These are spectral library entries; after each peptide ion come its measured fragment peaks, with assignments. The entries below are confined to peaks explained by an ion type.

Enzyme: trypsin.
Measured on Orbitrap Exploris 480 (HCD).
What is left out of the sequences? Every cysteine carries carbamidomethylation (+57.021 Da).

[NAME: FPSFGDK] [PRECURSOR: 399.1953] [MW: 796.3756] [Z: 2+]
| mz | height | assignment |
| :--- | :--- | :--- |
| 120.081 | 100 | immonium F |
| 129.102 | 18 | y1-18 |
| 130.086 | 6 | y1-17 |
| 147.113 | 9 | y1 |
| 157.097 | 5 | int(PS-28) |
| 167.082 | 2 | int(PS-18) |
| 185.092 | 8 | int(PS) |
| 207.113 | 5 | int(SF-28) |
| 217.134 | 6 | a2 |
| 235.108 | 2 | int(SF) |
| 245.129 | 4 | b2 |
| 314.150 | 3 | b3-18 |
| 319.161 | 13 | y3 |
| 325.660 | 33 | y6^2 |
| 332.160 | 2 | b3 |
| 466.229 | 9 | y4 |
| 535.251 | 3 | y5-18 |
| 553.262 | 36 | y5 |
| 632.303 | 3 | y6-18 |
| 650.314 | 24 | y6 |
//
Probability: 90%
Other possibilities: FPSFDGK, probability 5%

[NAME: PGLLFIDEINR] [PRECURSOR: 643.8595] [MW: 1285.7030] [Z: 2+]
| mz | height | assignment |
| :--- | :--- | :--- |
| 120.081 | 100 | immonium F |
| 155.082 | 71 | b2 |
| 175.119 | 20 | y1 |
| 268.165 | 50 | b3 |
| 531.292 | 17 | y4 |
| 646.314 | 19 | y5 |
| 759.406 | 27 | y6 |
| 906.468 | 52 | y7 |
| 1019.549 | 29 | y8 |
| 1189.665 | 21 | y10 |
//
Probability: 99%